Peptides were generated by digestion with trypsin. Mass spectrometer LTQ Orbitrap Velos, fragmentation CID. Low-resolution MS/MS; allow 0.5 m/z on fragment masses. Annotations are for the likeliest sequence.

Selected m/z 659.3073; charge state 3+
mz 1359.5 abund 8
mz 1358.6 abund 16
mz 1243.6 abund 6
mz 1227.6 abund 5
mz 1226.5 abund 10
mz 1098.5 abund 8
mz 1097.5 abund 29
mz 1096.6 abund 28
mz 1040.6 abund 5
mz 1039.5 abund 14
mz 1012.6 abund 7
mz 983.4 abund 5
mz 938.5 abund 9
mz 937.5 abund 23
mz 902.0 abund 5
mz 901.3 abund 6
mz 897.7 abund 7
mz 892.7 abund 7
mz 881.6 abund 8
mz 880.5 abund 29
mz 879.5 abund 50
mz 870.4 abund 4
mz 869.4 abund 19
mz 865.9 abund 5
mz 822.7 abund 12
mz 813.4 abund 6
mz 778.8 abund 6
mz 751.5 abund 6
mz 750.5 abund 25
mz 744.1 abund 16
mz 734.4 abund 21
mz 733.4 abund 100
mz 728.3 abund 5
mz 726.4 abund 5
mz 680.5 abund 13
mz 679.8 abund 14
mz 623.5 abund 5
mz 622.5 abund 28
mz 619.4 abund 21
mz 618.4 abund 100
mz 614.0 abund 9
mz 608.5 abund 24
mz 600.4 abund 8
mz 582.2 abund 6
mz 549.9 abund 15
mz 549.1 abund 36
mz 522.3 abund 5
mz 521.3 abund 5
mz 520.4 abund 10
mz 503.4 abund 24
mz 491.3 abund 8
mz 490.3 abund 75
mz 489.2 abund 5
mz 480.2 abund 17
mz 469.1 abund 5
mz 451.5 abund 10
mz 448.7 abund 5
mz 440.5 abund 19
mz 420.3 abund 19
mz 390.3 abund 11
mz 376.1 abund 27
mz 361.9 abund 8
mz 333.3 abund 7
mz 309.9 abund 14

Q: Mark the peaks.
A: {"333.3": "y3", "420.3": "y4", "618.4": "y6", "309.9": "y6^2", "733.4": "y7", "937.5": "y9", "1097.5": "y10", "1226.5": "y11", "614.0": "y11^2", "744.1": "y13^2", "490.3": "b2", "750.5": "b4", "879.5": "b5", "1039.5": "b6", "520.4": "b6^2", "1096.6": "b7", "1243.6": "b8", "622.5": "b8^2", "1358.6": "b9", "679.8": "b9^2", "778.8": "b11^2", "822.7": "b12^2", "865.9": "b13^2", "503.4": "y5-H2O", "600.4": "y6-H2O", "813.4": "b12-H2O^2", "440.5": "b5^2 or y8^2", "549.1": "b7^2 or y10^2", "491.3": "b2 isotope", "619.4": "y6 isotope", "734.4": "y7 isotope", "751.5": "b4 isotope", "938.5": "y9 isotope", "1040.6": "b6 isotope", "1098.5": "y10 isotope", "1227.6": "y11 isotope", "1359.5": "b9 isotope"}

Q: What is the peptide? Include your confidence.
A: [iTRAQ8plex]-ANPYEC[Carbamidomethyl]GFDPTSSAR (99%)

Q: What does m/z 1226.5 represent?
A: Ion: y11. m/z: 1226.5. Corresponds to the last 11 residues (ECGFDPTSSAR), charge 1+.

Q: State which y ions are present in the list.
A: y3, y4, y6, y7, y9, y10, y11 and y13.

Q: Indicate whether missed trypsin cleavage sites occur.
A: None were missed.

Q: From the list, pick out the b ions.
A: b2, b4, b5, b6, b7, b8, b9, b11, b12 and b13.